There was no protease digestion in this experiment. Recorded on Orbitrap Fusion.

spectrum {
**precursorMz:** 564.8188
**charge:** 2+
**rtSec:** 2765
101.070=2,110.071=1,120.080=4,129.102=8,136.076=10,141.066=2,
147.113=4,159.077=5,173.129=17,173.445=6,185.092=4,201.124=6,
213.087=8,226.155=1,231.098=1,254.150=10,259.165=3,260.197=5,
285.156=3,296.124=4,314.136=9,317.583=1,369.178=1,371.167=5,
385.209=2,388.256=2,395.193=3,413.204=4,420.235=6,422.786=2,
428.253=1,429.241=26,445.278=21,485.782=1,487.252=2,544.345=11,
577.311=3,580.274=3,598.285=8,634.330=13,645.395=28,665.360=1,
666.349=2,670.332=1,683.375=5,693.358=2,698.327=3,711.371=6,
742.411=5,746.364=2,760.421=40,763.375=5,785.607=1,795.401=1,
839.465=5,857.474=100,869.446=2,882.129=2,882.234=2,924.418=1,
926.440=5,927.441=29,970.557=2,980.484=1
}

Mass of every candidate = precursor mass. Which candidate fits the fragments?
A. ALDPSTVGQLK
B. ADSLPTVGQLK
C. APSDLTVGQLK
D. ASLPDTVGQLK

D
In terms of matched b and y ions, the counts are 7 for A, 7 for B, 7 for C and 13 for D.

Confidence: secure
Explained peaks: 101.07 -> immonium Q, 129.10 -> y1-H2O, 141.07 -> b2-H2O, 147.11 -> y1, 159.08 -> b2, 185.09 -> internal PD-CO, 213.09 -> internal PD, 254.15 -> b3-H2O, 260.20 -> y2, 285.16 -> internal VGQ, 296.12 -> internal PDT-H2O, 314.14 -> internal PDT, 388.26 -> y3, 413.20 -> internal SLPD, 420.24 -> y8-H2O^2, 428.25 -> y4-NH3, 429.24 -> y8^2, 445.28 -> y4, 485.78 -> y9^2, 544.35 -> y5, 598.29 -> internal PDTVGQ, 645.40 -> y6, 666.35 -> b7-H2O, 742.41 -> y7-H2O, 760.42 -> y7, 839.47 -> y8-H2O, 857.47 -> y8, 869.45 -> b9, 970.56 -> y9
Probable co-eluting peptide: TVYEGPFASR (2+), giving 201.12 -> b2, 577.31 -> y5, 634.33 -> y6, 763.38 -> y7, 926.44 -> y8